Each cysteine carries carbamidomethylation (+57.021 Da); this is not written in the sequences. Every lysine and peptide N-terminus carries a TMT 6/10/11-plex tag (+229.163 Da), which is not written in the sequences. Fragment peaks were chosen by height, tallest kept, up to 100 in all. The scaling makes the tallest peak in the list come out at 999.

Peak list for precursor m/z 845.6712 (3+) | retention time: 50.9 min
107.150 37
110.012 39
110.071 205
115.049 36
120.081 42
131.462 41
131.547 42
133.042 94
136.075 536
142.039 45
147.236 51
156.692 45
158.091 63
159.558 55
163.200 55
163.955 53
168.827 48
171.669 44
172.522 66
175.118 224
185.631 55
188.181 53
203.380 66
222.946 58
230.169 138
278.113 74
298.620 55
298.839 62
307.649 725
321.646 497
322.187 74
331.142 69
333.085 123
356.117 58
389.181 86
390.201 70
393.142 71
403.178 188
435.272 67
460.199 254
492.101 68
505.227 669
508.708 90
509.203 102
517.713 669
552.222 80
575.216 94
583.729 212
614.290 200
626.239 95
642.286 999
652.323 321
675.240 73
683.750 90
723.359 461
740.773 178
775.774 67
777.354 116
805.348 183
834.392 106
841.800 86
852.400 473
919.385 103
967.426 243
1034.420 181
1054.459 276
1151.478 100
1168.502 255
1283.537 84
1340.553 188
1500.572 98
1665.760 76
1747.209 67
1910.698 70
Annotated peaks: none
Interpretation: unassigned
A peptide near this m/z would explain some peaks: CDHYNDCGDNSDEAGCLFR (3+, m/z 845.34): y1 = 175.118, y2 = 322.187, y3 = 435.272, b2 = 505.227, b3 = 642.286, y5 = 652.323, y6 = 723.359, b4 = 805.348, y7 = 852.400, y8 = 967.426, b6 = 1034.420, y9 = 1054.459, y10 = 1168.502, y11 = 1283.537, y12 = 1340.553

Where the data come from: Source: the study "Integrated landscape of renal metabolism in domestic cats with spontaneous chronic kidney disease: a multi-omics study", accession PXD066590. The biological material was derived from Felis catus. The sample: material: kidney cortex. The peptides result from digestion with trypsin. Instrument of acquisition: Orbitrap Fusion Lumos.